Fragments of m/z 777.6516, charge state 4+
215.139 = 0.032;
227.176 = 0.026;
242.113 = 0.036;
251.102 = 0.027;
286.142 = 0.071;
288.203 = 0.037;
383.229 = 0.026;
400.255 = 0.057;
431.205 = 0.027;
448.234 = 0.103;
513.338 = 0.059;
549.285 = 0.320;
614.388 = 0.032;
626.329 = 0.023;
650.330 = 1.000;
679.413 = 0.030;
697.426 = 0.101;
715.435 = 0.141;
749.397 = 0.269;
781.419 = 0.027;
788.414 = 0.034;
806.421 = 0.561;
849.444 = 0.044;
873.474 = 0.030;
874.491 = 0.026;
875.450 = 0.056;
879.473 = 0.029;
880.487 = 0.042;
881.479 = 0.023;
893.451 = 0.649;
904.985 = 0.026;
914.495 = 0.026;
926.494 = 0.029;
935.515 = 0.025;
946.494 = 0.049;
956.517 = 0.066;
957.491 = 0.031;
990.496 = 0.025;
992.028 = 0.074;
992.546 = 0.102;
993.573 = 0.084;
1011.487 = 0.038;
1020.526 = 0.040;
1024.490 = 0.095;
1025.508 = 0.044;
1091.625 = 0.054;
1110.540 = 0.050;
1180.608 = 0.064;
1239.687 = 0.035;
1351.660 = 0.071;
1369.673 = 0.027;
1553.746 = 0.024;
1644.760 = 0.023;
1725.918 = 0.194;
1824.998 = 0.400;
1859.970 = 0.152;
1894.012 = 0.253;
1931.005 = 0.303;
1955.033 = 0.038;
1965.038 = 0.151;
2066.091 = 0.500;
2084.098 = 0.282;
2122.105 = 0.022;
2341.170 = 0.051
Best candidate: TLK[+57.0215]LTTPTYGDLNHLVSATMSGVTTC[+57.0215]LR
ID confidence: more likely than not
Alternative assignments: [+57.0215]-TLKLTTPTYGDLNHLVSATMSGVTTC[+57.0215]LR - less likely
Localization is not certain.
Fragment assignments for the leading candidate:
288.20 y2
448.23 y3
549.29 y4
650.33 y5
749.40 y6
806.42 y7
893.45 y8
1024.49 y9
215.14 b2
400.26 b3
513.34 b4
614.39 b5
715.44 b6
1725.92 b15
1825.00 b16
956.52 b17 2+
992.03 b18 2+
2084.10 b19
431.21 y3-NH3
788.41 y7-H2O
875.45 y8-H2O
383.23 b3-NH3
697.43 b6-H2O
1894.01 b17-H2O
1965.04 b18-H2O
2066.09 b19-H2O
2341.17 b22-H2O
286.14 GDL internal

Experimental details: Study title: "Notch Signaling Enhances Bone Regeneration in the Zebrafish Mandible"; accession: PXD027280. The sample was obtained from Danio rerio. The digesting enzyme was trypsin. Instrument used: Q Exactive HF. Charge deconvolution was applied to those fragments whose charge was readable.